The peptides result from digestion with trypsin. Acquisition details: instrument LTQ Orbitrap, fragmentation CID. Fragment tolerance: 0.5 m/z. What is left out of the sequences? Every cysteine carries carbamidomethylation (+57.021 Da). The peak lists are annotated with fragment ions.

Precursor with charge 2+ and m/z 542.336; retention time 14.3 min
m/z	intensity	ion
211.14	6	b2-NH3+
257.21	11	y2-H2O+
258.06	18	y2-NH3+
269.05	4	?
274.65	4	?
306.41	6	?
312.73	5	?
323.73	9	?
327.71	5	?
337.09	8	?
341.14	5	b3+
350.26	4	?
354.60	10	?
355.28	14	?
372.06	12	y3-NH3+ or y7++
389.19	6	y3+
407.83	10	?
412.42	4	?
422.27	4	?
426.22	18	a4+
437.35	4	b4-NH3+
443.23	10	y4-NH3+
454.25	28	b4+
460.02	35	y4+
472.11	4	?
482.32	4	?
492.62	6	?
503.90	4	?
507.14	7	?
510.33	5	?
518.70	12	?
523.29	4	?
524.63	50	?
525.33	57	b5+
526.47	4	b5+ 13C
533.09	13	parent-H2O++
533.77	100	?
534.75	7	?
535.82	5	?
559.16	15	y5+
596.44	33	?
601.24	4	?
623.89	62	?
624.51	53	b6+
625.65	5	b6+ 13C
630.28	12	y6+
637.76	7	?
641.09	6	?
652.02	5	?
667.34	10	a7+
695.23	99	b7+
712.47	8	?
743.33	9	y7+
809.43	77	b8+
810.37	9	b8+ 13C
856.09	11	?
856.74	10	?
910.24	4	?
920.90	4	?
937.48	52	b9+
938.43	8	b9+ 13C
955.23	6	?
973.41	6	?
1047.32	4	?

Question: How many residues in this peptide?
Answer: A total of 10 residues.

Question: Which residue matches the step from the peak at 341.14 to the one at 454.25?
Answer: gap=113.11; residue=leucine or isoleucine (L/I); residue mass=113.08

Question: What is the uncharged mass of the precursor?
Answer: 1082.657 Da. Working: subtract the proton mass 1.00728 from the m/z, then multiply by 2.

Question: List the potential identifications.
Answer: ARIIAVANQK [0.99]

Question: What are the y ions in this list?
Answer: y3, y4, y5, y6 and y7.